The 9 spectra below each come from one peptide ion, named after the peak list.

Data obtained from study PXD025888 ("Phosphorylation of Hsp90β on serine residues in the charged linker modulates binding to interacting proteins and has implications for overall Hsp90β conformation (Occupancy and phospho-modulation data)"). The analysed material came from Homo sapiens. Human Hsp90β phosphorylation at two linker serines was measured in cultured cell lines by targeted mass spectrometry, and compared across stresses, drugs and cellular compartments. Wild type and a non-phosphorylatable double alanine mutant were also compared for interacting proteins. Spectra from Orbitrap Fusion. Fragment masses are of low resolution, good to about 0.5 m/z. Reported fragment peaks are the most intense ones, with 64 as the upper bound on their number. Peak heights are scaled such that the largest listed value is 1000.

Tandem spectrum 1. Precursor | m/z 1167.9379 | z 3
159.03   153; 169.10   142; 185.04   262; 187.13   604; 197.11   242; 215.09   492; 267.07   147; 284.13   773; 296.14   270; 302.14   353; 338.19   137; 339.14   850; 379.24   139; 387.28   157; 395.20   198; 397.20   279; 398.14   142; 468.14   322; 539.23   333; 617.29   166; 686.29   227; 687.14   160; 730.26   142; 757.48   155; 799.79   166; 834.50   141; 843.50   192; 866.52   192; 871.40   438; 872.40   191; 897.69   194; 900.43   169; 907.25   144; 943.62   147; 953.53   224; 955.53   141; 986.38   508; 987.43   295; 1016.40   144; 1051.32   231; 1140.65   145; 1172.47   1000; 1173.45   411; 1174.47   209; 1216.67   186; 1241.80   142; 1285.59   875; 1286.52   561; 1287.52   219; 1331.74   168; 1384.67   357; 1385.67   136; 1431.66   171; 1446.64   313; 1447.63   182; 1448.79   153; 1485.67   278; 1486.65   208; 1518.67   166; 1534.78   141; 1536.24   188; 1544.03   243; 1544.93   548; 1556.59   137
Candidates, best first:
  TLSLPVVVIVHGSQDNNATATVLWDNAFAEPGR[+10.0083] [0.99]
Annotated peaks: 159.03 = imm(W) | 185.04 = y1 | 187.13 = a2 | 197.11 = b2-18 | 215.09 = b2 | 284.13 = b3-18 | 302.14 = b3 | 339.14 = y3 | 379.24 = y7^2+ | 397.20 = b4-18 | 468.14 = y4 | 539.23 = y5 | 686.29 = y6 | 757.48 = y7 | 871.40 = y8 | 872.40 = y8 isotope | 986.38 = y9 | 987.43 = y9 isotope | 1140.65 = b11-18 | 1172.47 = y10 | 1173.45 = y10 isotope | 1285.59 = y11 | 1286.52 = y11 isotope | 1384.67 = y12 | 1385.67 = y12 isotope | 1446.64 = y27^2+ | 1485.67 = y13 | 1486.65 = y13 isotope | 1544.03 = y29^2+ | 1556.59 = y14

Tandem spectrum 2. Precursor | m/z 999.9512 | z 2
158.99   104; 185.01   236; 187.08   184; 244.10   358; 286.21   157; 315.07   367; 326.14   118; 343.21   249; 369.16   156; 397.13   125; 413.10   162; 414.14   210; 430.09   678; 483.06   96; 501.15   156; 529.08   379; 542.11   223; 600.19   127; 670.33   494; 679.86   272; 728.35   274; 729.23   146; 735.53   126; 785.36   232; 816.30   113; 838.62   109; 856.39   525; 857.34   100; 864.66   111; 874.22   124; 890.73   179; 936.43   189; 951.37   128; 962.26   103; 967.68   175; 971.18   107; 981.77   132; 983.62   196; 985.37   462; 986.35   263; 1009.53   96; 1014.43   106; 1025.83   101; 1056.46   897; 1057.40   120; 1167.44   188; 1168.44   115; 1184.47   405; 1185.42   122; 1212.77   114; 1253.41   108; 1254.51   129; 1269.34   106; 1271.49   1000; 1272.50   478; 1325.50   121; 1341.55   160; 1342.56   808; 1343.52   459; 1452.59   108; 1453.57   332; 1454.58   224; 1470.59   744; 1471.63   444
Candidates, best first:
  DAQDVQASQAEADQQQTR[+10.0083] [0.99]
Annotated peaks: 158.99 = a2 | 185.01 = y1 | 187.08 = b2 | 286.21 = y2 | 315.07 = b3 | 397.13 = y3-17 | 413.10 = b4-17 | 414.14 = y3 | 430.09 = b4 | 501.15 = a5 | 529.08 = b5 | 542.11 = y4 | 670.33 = y5 | 728.35 = b7 | 729.23 = b7 isotope | 785.36 = y6 | 856.39 = y7 | 857.34 = y7 isotope | 985.37 = y8 | 986.35 = y8 isotope | 1014.43 = b10 | 1056.46 = y9 | 1057.40 = y9 isotope | 1167.44 = y10-17 | 1168.44 = y10-17 isotope | 1184.47 = y10 | 1185.42 = y10 isotope | 1254.51 = y11-17 | 1271.49 = y11 | 1272.50 = y11 isotope | 1325.50 = y12-17 | 1342.56 = y12 | 1343.52 = y12 isotope | 1452.59 = y13-18 | 1453.57 = y13-17 | 1454.58 = y13-17 isotope | 1470.59 = y13 | 1471.63 = y13 isotope

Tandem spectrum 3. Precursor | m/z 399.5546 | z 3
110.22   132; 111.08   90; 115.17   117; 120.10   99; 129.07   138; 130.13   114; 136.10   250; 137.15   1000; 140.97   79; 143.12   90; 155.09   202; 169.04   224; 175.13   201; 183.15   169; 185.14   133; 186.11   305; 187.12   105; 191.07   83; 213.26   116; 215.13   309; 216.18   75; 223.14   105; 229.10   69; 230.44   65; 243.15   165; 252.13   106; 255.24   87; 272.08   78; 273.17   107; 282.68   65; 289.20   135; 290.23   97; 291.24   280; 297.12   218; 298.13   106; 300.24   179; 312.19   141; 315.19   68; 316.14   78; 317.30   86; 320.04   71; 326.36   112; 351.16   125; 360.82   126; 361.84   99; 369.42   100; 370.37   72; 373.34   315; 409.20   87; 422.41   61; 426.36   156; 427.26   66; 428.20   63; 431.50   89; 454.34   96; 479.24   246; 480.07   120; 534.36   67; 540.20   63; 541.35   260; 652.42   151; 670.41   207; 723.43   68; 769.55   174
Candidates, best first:
  LEGQVESYK[+8.0142]K[+8.0142] [0.99]
Annotated peaks: 136.10 = imm(Y) | 137.15 = y1-18 | 155.09 = y1 | 215.13 = a2 | 243.15 = b2 | 272.08 = a3 | 291.24 = y2 | 300.24 = b3 | 454.34 = y3 | 541.35 = y4 | 670.41 = y5 | 769.55 = y6

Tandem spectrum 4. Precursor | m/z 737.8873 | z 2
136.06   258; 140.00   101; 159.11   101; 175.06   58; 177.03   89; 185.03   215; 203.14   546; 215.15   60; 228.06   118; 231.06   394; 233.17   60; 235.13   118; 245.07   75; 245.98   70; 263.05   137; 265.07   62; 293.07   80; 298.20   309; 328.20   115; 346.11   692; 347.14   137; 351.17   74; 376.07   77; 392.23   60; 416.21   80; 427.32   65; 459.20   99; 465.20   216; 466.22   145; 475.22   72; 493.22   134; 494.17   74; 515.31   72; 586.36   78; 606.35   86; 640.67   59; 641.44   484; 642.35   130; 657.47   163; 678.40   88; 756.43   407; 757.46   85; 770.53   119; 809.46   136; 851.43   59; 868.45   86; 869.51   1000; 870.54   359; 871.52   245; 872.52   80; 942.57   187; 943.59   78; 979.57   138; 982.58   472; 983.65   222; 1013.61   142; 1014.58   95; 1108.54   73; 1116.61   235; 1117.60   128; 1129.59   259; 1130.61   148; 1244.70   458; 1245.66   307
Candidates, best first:
  TEDFIIDTLELR[+10.0083] [0.99]
Annotated peaks: 185.03 = y1 | 203.14 = a2 | 231.06 = b2 | 298.20 = y2 | 328.20 = b3-18 | 346.11 = b3 | 427.32 = y3 | 465.20 = a4 | 475.22 = b4-18 | 493.22 = b4 | 606.35 = b5 | 641.44 = y5 | 642.35 = y5 isotope | 678.40 = y11-18^2+ | 756.43 = y6 | 757.46 = y6 isotope | 851.43 = y7-18 | 869.51 = y7 | 870.54 = y7 isotope | 982.58 = y8 | 983.65 = y8 isotope | 1129.59 = y9 | 1130.61 = y9 isotope | 1244.70 = y10 | 1245.66 = y10 isotope

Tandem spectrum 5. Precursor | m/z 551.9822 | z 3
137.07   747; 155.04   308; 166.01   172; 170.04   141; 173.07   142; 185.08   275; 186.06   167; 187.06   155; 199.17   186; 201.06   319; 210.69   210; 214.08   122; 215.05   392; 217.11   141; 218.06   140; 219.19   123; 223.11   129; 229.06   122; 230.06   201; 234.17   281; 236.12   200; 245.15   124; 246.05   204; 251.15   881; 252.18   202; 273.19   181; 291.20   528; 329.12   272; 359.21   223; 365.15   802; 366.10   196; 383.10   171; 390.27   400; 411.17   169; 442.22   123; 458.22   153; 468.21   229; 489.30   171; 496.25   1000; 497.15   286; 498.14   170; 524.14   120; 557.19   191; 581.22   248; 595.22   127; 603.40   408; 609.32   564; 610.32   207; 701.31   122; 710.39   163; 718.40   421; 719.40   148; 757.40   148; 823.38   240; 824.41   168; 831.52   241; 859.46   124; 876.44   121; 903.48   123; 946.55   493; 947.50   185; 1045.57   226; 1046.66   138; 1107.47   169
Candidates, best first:
  LHNMIVDLDNVVK[+8.0142]K[+8.0142] [0.99]
Annotated peaks: 137.07 = y1-18 | 155.04 = y1 | 223.11 = a2 | 245.15 = y4^2+ | 251.15 = b2 | 273.19 = y2-18 | 291.20 = y2 | 365.15 = b3 | 366.10 = b3 isotope | 390.27 = y3 | 489.30 = y4 | 496.25 = b4 | 497.15 = b4 isotope | 603.40 = y5 | 609.32 = b5 | 610.32 = b5 isotope | 718.40 = y6 | 719.40 = y6 isotope | 823.38 = b7 | 831.52 = y7 | 946.55 = y8 | 947.50 = y8 isotope | 1045.57 = y9 | 1046.66 = y9 isotope

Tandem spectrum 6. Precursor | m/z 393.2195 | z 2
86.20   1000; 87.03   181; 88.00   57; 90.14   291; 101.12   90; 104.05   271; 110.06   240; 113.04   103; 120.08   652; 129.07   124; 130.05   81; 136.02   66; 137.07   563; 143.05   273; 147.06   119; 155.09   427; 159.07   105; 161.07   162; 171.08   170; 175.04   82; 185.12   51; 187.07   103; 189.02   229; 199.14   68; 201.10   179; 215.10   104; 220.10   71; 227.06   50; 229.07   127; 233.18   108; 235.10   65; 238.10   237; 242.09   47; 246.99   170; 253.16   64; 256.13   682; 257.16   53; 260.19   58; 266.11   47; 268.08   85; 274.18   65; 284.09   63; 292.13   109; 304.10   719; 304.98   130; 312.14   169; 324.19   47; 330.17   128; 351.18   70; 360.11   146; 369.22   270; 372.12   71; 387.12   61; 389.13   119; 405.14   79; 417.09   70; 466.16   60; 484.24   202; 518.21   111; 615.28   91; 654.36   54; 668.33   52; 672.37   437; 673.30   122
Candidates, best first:
  LGMDLTK[+8.0142] [0.99]
Annotated peaks: 104.05 = imm(M) | 137.07 = y1-18 | 143.05 = a2 | 155.09 = y1 | 171.08 = b2 | 238.10 = y2-18 | 256.13 = y2 | 274.18 = a3 | 284.09 = b3-18 | 351.18 = y3-18 | 369.22 = y3 | 389.13 = a4 | 417.09 = b4 | 466.16 = y4-18 | 484.24 = y4 | 615.28 = y5 | 654.36 = y6-18 | 672.37 = y6 | 673.30 = y6 isotope

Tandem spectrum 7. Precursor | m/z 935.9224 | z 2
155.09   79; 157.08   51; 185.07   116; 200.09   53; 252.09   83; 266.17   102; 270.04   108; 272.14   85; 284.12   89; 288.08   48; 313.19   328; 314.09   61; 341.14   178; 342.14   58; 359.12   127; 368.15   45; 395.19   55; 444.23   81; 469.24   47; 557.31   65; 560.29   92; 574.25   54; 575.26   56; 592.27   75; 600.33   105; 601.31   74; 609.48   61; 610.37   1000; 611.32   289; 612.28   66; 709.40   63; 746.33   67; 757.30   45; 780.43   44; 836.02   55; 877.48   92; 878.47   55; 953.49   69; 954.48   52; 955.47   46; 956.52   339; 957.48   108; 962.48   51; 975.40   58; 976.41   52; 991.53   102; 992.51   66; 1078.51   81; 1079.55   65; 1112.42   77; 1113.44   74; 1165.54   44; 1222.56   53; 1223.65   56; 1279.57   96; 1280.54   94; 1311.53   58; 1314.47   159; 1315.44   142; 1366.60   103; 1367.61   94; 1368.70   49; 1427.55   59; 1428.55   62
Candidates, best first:
  LAQMISDHNDADFEEK[+8.0142] [0.99]
Annotated peaks: 155.09 = y1 | 157.08 = a2 | 185.07 = b2 | 266.17 = y2-18 | 284.12 = y2 | 313.19 = b3 | 395.19 = y3-18 | 444.23 = b4 | 557.31 = b5 | 560.29 = y4 | 746.33 = y6 | 975.40 = y8 | 1112.42 = y9 | 1311.53 = b12 | 1314.47 = y11 | 1315.44 = y11 isotope | 1427.55 = y12 | 1428.55 = y12 isotope

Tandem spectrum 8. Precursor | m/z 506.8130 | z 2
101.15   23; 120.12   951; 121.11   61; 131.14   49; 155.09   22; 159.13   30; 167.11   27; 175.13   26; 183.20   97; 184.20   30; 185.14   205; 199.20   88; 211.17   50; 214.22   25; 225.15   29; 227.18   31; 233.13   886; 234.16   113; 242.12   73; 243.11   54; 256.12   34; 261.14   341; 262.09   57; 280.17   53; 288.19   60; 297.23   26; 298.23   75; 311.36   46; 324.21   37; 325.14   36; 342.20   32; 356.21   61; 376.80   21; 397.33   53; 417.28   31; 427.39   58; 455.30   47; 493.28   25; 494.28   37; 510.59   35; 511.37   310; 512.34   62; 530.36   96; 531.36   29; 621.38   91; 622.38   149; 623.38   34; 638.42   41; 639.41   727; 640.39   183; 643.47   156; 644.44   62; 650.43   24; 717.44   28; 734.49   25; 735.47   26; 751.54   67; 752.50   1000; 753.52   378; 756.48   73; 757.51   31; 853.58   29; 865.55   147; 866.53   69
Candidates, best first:
  FLIQNVLR[+10.0083] [0.99]
Annotated peaks: 167.11 = y1-18 | 185.14 = y1 | 233.13 = a2 | 261.14 = b2 | 280.17 = y2-18 | 298.23 = y2 | 356.21 = b3-18 | 397.33 = y3 | 493.28 = y4-18 | 494.28 = y4-17 | 511.37 = y4 | 512.34 = y4 isotope | 621.38 = y5-18 | 622.38 = y5-17 | 623.38 = y5-17 isotope | 639.41 = y5 | 640.39 = y5 isotope | 734.49 = y6-18 | 735.47 = y6-17 | 752.50 = y6 | 753.52 = y6 isotope | 865.55 = y7 | 866.53 = y7 isotope

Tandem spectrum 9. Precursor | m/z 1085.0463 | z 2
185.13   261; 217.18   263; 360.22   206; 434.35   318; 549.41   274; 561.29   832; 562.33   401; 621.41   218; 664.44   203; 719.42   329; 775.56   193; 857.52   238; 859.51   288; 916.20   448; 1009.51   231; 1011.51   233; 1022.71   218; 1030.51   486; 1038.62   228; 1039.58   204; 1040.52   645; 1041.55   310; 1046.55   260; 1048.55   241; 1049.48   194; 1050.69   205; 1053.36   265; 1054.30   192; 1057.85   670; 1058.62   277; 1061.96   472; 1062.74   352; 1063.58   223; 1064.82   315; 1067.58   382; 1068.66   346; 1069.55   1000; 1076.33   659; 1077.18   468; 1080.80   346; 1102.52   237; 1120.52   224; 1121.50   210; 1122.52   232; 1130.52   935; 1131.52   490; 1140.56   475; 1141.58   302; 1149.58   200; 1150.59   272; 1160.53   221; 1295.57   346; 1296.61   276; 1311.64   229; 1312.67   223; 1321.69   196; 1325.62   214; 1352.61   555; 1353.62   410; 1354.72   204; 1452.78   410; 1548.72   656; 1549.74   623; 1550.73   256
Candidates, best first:
  K[+8.0142]TTPANPVGPSGGMSDDDK[+8.0142]IR[+10.0083] [0.99]
Annotated peaks: 185.13 = y1 | 434.35 = y3 | 549.41 = y4 | 621.41 = b6 | 664.44 = y5 | 857.52 = b9-17 | 916.20 = y18^2+ | 1040.52 = b11-18 | 1041.55 = b11-18 isotope | 1076.33 = prec-18^2+ | 1295.57 = y12 | 1296.61 = y12 isotope | 1352.61 = y13 | 1353.62 = y13 isotope | 1548.72 = y15 | 1549.74 = y15 isotope